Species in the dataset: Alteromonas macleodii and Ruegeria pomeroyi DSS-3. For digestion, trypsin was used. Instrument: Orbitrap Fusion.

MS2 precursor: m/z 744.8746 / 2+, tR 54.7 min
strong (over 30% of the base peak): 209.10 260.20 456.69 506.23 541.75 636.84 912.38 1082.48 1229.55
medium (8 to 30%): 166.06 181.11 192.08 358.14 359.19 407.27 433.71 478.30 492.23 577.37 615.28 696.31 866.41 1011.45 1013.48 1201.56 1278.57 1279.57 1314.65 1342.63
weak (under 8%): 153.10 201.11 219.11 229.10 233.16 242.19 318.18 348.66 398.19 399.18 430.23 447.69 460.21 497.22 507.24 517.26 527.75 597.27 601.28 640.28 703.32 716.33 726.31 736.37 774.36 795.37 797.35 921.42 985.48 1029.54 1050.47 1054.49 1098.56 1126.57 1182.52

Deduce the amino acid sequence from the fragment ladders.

The neutral mass is 1487.735 Da for the 2+ precursor at m/z 744.8746.

y series, reading in from the C-terminus, initial value water plus a proton (19.018):
y2 260.20: +241.18 = a gap, perhaps K + L/I
y3 407.27: +147.07 = F
y4 478.30: +71.03 = A
y5 577.37: +99.07 = V
y 1029.54: +452.17 = residues not identified by this step
Gap between the last y ion and the whole peptide (MH+): 459.20 = residues not identified by this step

From a start of one proton (1.007), the b ions read from the N-terminal end:
b 460.21: +459.20 = residues not identified by this step
b 597.27: +137.06 = H
b 726.31: +129.04 = E
b 797.35: +71.04 = A
b 912.38: +115.03 = D
b 1011.45: +99.07 = V
b 1082.48: +71.03 = A
b 1229.55: +147.07 = F
b 1342.63: +113.08 = L/I
From the last b ion to the whole peptide (MH+ - H2O): 128.10 = K

Together the steps give [gap 459.20]HEADVAFLK, with each open stretch written as its mass. L stands for leucine or isoleucine, which have the same mass.

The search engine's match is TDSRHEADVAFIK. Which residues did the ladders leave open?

The gap of 459.20 is TDSR, calculated 459.208.
Total: 1487.737 Da calculated, 1487.735 Da from the precursor.

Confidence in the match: 0.99
Labelled peaks:
m/z 219.11: int AF
m/z 242.19: y2-H2O
m/z 260.20: y2
m/z 318.18: int VAF
m/z 399.18: b7 2+
m/z 407.27: y3
m/z 447.69: b8-H2O 2+
m/z 456.69: b8 2+
m/z 460.21: b4
m/z 478.30: y4
m/z 497.22: b9-H2O 2+
m/z 506.23: b9 2+
m/z 541.75: b10 2+
m/z 577.37: y5
m/z 597.27: b5
m/z 615.28: b11 2+
m/z 636.84: y11 2+
m/z 726.31: b6
m/z 797.35: b7
m/z 912.38: b8
m/z 1011.45: b9
m/z 1029.54: y9
m/z 1054.49: a10
m/z 1082.48: b10
m/z 1201.56: a11
m/z 1229.55: b11
m/z 1314.65: a12
m/z 1342.63: b12
Further peaks fit a co-eluting peptide: AHPMEFAGESAPDK/2 at m/z 743.83, with b2 209.10, y3 359.19, y4 430.23, y5 517.26, y7 703.32, y8 774.36, y10 1050.47, y12 1278.57